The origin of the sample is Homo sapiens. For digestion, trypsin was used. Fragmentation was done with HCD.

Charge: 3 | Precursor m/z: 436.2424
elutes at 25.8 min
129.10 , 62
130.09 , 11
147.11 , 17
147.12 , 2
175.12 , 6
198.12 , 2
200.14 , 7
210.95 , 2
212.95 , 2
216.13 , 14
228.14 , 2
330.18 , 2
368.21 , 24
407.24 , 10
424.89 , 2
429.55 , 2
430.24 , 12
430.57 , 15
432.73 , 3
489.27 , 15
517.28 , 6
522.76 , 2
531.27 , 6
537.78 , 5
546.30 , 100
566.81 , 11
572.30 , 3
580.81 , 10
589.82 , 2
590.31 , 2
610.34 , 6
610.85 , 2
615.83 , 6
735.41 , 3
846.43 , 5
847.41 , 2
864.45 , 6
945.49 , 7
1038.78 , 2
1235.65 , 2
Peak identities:
y1 +K 147.11
y6 735.41
y6++ 368.21
y7 +E 864.45
y7++ 432.73
y8++ +L 489.27
y9++ +N 546.30
y10++ +K 610.34
b2 +SK 216.13
b3 +N 330.18
b5 +LE 572.30
b9++ 531.27
b10++ +V 580.81
y1-H2O 129.10
y1-NH3 130.09
y9-NH3++ 537.78
b2-H2O 198.12
b9-NH3++ 522.76
precursor-H2O+++ 430.24
precursor-NH3+++ 430.57
int(NL-CO) 200.14
int(NL) 228.14
Top candidate: SKNLEGREFVK (confidence 0.99)
Modified residues: none | Calculated monoisotopic mass: 1305.7041 Da | Precursor mass error: +1.0 ppm | Backbone bonds with an ion: 7 of 10 | Source protein: Sorting nexin-4 (SNX4, O95219) | Order not fixed by the main ion series: G6-F9